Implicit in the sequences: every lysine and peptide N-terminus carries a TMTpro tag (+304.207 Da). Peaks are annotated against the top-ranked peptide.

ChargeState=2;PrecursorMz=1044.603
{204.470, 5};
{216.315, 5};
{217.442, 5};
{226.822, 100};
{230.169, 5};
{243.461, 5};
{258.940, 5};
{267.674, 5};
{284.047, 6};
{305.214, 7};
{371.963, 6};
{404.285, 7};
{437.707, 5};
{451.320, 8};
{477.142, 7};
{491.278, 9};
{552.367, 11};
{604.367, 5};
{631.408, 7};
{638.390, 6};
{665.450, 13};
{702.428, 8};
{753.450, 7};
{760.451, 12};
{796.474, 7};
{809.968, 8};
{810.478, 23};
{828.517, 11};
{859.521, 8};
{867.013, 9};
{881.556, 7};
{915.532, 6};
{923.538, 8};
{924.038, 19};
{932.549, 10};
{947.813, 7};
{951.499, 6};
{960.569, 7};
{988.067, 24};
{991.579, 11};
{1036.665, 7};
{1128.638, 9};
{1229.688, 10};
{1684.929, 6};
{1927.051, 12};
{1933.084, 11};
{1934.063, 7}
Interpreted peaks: y1 +K at 451.320, y2 +T at 552.367, y3 +L at 665.450, y4 +Y at 828.517, y5 +Y at 991.579, y6 +H at 1128.638, y7 +T at 1229.688, y11 at 1684.929, b1 +V at 404.285, b3 +LN at 631.408, b4 +E at 760.451, b5 +V at 859.521, b6 +T at 960.569, tag ion at 305.214
Top hit: VLNEVTHYYLTK [0.99]
Modified residues: only the fixed ones
Elemental formula: C85[13C]14H156N18[15N]4O26
Backbone bonds with an ion: 10 of 11
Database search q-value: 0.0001
Measured neutral mass: 2087.191 Da
Order not fixed by the main ion series: L2-N3

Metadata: The enzyme used for digestion was trypsin. Spectra from Orbitrap Fusion Lumos.